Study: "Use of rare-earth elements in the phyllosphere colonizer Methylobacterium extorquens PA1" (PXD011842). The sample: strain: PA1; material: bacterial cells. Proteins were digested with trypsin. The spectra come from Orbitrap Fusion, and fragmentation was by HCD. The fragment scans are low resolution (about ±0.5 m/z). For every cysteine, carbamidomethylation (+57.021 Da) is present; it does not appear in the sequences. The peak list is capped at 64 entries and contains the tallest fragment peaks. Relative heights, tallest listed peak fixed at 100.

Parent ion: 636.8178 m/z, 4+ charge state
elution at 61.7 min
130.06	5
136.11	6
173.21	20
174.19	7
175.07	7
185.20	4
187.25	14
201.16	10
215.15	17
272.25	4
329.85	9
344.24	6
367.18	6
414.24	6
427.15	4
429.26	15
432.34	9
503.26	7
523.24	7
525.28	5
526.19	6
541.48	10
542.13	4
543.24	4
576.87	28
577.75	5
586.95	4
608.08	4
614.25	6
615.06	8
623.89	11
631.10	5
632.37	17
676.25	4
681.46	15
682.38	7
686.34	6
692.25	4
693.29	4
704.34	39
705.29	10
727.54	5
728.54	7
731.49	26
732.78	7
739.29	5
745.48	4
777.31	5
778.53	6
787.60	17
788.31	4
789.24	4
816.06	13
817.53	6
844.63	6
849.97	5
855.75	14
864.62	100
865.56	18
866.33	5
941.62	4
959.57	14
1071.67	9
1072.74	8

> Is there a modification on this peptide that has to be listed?
None to report.

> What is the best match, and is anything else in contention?
SHDSNYLPGPDDIYISPTQIRR
Match confidence: 0.98
Runners-up: n/a

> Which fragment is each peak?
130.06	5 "none"
136.11	6 "immonium Y"
173.21	20 "none"
174.19	7 "none"
175.07	7 "none"
185.20	4 "none"
187.25	14 "none"
201.16	10 "none"
215.15	17 "none"
272.25	4 "none"
329.85	9 "none"
344.24	6 "none"
367.18	6 "none"
414.24	6 "none"
427.15	4 "b4+"
429.26	15 "y7++"
432.34	9 "none"
503.26	7 "none"
523.24	7 "b5-H2O+"
525.28	5 "none"
526.19	6 "none"
541.48	10 "none"
542.13	4 "none"
543.24	4 "none"
576.87	28 "y15+++"
577.75	5 "none"
586.95	4 "none"
608.08	4 "none"
614.25	6 "none"
615.06	8 "none"
623.89	11 "y10++"
631.10	5 "none"
632.37	17 "precursor-H2O++++"
676.25	4 "none"
681.46	15 "y11++"
682.38	7 "none"
686.34	6 "b6-H2O+"
692.25	4 "none"
693.29	4 "none"
704.34	39 "b6+"
705.29	10 "b6+ iso1"
727.54	5 "none"
728.54	7 "none"
731.49	26 "none"
732.78	7 "none"
739.29	5 "none"
745.48	4 "none"
777.31	5 "none"
778.53	6 "none"
787.60	17 "y13++"
788.31	4 "none"
789.24	4 "none"
816.06	13 "y14++"
817.53	6 "b7+"
844.63	6 "b15++"
849.97	5 "none"
855.75	14 "none"
864.62	100 "y15++"
865.56	18 "none"
866.33	5 "none"
941.62	4 "none"
959.57	14 "none"
1071.67	9 "none"
1072.74	8 "none"

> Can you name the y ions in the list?
y7, y10, y11, y13, y14 and y15.

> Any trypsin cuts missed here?
n = 1; after R21.

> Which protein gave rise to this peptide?
Transcription termination factor Rho (rho, A0A2N9AUW6), residues 136 to 157.